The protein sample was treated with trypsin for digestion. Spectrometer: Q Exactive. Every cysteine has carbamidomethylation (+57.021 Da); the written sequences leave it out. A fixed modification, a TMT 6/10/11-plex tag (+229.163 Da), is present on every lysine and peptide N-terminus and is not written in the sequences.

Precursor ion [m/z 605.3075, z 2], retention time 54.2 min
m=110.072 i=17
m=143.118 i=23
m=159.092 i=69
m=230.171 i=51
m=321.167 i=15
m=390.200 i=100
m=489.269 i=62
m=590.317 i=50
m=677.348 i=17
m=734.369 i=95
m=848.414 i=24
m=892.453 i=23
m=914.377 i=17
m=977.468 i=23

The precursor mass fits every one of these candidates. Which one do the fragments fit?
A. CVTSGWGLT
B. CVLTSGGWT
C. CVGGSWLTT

A = CVTSGWGLT. b and y ion matches: 6 for A, 2 for B and 2 for C.

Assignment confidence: very high
Annotation: imm. W (159.092); intact tag (230.171); b1 (390.200); b2 (489.269); b3 (590.317); b4 (677.348); b5 (734.369); b7 (977.468)